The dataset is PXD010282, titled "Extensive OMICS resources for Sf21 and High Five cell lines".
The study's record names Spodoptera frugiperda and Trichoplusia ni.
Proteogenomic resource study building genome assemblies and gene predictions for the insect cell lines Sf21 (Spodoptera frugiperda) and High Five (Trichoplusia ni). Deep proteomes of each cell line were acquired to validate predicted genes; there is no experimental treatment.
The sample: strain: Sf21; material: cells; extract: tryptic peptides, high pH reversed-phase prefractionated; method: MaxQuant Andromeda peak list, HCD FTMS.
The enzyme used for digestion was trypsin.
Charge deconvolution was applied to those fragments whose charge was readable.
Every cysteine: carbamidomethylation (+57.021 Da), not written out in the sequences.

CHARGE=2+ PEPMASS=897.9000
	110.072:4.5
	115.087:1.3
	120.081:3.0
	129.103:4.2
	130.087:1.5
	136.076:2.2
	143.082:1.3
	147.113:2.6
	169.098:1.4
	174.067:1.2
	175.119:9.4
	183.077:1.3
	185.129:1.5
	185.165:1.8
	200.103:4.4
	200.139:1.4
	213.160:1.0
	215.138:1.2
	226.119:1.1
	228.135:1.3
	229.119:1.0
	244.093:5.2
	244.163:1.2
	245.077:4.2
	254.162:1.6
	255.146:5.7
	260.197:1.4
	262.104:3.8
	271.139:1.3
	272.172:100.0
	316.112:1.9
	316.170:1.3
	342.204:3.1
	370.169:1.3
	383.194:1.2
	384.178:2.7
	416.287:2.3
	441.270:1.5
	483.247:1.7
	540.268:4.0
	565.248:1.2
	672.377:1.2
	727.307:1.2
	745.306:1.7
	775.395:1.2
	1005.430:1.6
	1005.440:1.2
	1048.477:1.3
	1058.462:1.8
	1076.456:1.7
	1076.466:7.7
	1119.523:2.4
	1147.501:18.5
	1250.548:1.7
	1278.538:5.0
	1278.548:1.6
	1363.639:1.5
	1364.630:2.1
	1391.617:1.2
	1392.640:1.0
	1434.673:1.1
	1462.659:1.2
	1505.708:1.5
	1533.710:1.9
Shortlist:
  ADRDEASPYAAMLAAQD (firm, 99%)
Mass error: -2.0 ppm; Share of listed intensity explained: 29%; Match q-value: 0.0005; Measured neutral mass: 1793.785 Da; Order not fixed by the main ion series: A1-S7, P8-Y9, Q16-D17
Interpreted peaks: {"136.08": "imm. Y", "244.09": "y2-H2O", "245.08": "y2-NH3", "262.10": "y2", "271.14": "internal AAQ", "316.11": "y3-NH3", "316.17": "internal AML", "565.25": "b11-H2O++", "727.31": "b7-H2O", "745.31": "b7", "1005.43": "b9", "1058.46": "b10-H2O", "1076.47": "b10", "1119.52": "y11-H2O", "1147.50": "b11", "1250.55": "a12", "1278.54": "b12", "1363.64": "a13", "1364.63": "a13 iso1", "1391.62": "b13", "1434.67": "a14", "1462.66": "b14", "1505.71": "a15", "1533.71": "b15"}